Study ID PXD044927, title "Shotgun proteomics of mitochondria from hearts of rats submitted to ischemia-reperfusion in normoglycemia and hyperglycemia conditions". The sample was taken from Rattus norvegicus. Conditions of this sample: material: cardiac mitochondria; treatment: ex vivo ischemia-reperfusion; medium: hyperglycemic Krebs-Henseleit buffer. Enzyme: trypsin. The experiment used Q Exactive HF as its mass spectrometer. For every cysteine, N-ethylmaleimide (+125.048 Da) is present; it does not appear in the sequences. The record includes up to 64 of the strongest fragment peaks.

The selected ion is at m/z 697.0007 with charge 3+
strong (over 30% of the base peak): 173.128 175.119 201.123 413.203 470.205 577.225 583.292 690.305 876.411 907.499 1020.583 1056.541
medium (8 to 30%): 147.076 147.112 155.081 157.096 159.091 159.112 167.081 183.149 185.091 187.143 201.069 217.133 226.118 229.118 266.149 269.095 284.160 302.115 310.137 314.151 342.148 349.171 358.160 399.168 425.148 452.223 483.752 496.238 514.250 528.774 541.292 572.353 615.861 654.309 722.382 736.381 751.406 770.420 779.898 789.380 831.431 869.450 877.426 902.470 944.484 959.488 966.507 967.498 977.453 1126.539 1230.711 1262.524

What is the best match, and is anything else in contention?
SLPSVETLGCTSVICSDK (good, 95%)

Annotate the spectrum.
y1 +K	147.112
y3 +SD	349.171
y4 +C	577.225
y5 +I	690.305
y6 +V	789.380
y7 +S	876.411
y8 +T	977.453
y10 +GC	1262.524
b2 +SL	201.123
a2	173.128
PSV-H2O internal	266.149
PSV internal	284.160
PSVE internal	413.203
PSVET internal	514.250
Probable second peptide in the scan: CIGAIAM[+15.9949]TEPGAGSDLQGVR, 3+, precursor 696.33. Ions: y1 175.119, b2 342.148, b3 399.168, b4 470.205, y8 831.431, y9 902.470, y10 959.488, y11 1056.541